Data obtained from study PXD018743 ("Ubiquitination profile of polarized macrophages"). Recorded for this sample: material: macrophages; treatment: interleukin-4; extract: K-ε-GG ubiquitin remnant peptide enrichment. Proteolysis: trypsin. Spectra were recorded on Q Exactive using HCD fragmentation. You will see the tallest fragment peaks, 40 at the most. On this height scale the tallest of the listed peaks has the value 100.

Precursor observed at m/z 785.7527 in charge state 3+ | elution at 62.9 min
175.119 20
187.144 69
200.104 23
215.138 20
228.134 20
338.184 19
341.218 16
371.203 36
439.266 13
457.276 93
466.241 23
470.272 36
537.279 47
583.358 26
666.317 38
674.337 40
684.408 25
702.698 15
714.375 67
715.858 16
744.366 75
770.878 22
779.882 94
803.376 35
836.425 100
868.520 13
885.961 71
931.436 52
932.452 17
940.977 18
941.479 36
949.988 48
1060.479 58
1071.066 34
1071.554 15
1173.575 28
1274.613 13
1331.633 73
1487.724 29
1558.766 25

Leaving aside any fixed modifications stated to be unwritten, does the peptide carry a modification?
Yes, the peptide carries a diglycine remnant of ubiquitin on K3.

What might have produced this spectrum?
{"TLK[+114.0429]QVIAGVGTLEQEHAQYR": "confident, 99%"}

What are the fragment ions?
y1+ 175.119; a2+ 187.144; AQ internal 200.104; b2+ 215.138; QV internal 228.134; y2+ 338.184; QVI internal 341.218; K[+114.0429]Q internal 371.203; b3-H2O+ 439.266; b3+ 457.276; y3+ 466.241; K[+114.0429]QV internal 470.272; y4+ 537.279; LK[+114.0429]QV internal 583.358; y11++ 666.317; y5+ 674.337; b5+ 684.408; y18+++ 714.375; y12++ 715.858; y13++ 744.366; y14-H2O++ 770.878; y14++ 779.882; y6+ 803.376; y15++ 836.425; b7+ 868.520; y16++ 885.961; y7+ 931.436; y17-H2O++ 940.977; y17-NH3++ 941.479; y17++ 949.988; y8+ 1060.479; y18++ 1071.066; y9+ 1173.575; y10+ 1274.613; y11+ 1331.633; y13+ 1487.724; y14+ 1558.766